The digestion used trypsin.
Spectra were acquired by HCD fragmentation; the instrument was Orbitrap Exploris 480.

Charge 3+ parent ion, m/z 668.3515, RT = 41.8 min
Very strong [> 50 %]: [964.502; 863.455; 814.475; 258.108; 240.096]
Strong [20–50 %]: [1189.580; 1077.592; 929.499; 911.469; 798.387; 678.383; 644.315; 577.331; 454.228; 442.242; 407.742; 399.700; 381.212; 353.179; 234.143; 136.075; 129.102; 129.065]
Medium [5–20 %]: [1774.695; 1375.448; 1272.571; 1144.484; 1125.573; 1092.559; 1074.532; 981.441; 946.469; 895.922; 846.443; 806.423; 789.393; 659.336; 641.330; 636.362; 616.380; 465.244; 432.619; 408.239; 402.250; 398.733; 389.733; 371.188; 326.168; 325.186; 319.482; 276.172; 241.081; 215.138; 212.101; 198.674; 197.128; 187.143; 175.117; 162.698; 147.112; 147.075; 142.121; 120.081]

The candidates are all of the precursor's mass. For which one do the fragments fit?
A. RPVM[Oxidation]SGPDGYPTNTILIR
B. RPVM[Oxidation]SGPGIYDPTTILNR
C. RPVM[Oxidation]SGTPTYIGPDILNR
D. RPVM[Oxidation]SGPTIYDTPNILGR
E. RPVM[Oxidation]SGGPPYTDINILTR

Result: B, RPVM[Oxidation]SGPGIYDPTTILNR. The counts of b and y ions that match are 3 for A, 14 for B, 3 for C, 3 for D and 6 for E.

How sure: 99%
Fragment matches: y1 = 175.117; y3 = 402.250; y5 = 616.380; y7 = 814.475; y7^2+ = 407.742; y8 = 929.499; y9 = 1092.559; b6 = 644.315; b7^2+ = 371.188; b8 = 798.387; b8^2+ = 399.700; b9 = 911.469; b10 = 1074.532; b11 = 1189.580; y7-18^2+ = 398.733; int(GPG) = 212.101; int(GPGI) = 325.186; Y immonium = 136.075